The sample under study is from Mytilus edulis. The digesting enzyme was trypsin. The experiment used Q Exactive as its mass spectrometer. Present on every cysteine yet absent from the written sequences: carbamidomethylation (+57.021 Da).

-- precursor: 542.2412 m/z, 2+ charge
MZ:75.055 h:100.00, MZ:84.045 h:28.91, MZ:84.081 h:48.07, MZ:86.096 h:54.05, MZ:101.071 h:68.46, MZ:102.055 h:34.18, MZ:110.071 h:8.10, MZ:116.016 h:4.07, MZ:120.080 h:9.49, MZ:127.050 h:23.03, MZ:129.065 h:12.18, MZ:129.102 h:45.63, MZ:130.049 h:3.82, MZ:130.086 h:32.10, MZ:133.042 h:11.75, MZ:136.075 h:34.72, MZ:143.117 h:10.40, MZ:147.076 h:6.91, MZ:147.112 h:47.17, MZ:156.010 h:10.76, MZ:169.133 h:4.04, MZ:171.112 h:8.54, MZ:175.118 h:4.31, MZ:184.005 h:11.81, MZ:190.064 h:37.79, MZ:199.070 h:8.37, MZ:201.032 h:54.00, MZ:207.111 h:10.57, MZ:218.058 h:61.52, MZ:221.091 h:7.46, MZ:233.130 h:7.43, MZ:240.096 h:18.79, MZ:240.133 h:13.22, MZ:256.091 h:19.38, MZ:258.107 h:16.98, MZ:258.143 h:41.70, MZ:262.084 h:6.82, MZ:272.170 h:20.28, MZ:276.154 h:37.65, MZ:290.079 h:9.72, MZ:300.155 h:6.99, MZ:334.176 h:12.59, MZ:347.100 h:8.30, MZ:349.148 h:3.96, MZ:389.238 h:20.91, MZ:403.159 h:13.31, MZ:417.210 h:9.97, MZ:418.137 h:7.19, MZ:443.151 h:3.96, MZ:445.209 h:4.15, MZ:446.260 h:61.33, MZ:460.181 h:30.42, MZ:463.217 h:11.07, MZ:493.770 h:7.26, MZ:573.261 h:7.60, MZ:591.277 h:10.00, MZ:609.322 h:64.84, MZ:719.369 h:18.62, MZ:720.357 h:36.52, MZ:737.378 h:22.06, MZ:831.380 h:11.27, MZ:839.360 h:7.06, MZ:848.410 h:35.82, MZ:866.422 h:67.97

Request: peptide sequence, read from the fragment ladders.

Since the precursor at m/z 542.2412 has charge 2+, its neutral mass is 1082.468 Da.

y ladder as read from the C-terminus, with water plus a proton (19.018) as the base:
y1 147.112: +128.094 = K
y2 276.154: +129.042 = E
y3 389.238: +113.084 = L/I
y4 446.260: +57.022 = G
y5 609.322: +163.062 = Y
y6 737.378: +128.056 = Q
y7 866.422: +129.044 = E
Remainder from the last y ion to MH+: 217.05 = a gap that fits C(+57.02) + G (order open)

b ions, from the N-terminus, starting at a proton (1.007):
b2 218.058: +217.051 = a gap that fits C(+57.02) + G (order open)
b3 347.100: +129.042 = E

What the steps support is <217.051>EQYGLEK; they leave the rest open. L stands for leucine or isoleucine, which have the same mass.

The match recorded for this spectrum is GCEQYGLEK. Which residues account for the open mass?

GC[Carbamidomethyl] weighs 217.052, for the gap of 217.051.
Calculated mass 1082.470 Da; observed 1082.468 Da.

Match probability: 99%
Matched peaks: 147.112 = y1 +K | 276.154 = y2 +E | 389.238 = y3 +L | 446.260 = y4 +G | 609.322 = y5 +Y | 737.378 = y6 +Q | 866.422 = y7 +E | 218.058 = b2 +GC | 347.100 = b3 +E | 129.102 = y1-H2O | 130.086 = y1-NH3 | 258.143 = y2-H2O | 719.369 = y6-H2O | 720.357 = y6-NH3 | 848.410 = y7-H2O | 190.064 = a2 | 143.117 = int GL-CO | 171.112 = int GL | 221.091 = int YG | 240.096 = int EQ-H2O | 258.107 = int EQ | 262.084 = int CE-CO | 290.079 = int CE | 300.155 = int GLE | 334.176 = int YGL | 349.148 = int QYG | 418.137 = int CEQ | 463.217 = int YGLE | 84.045 = Imm-E-H2O | 84.081 = Imm-K-NH3 | 86.096 = Imm-L/I | 101.071 = Imm-Q | 102.055 = Imm-E | 133.042 = Imm-C(cam) | 136.075 = Imm-Y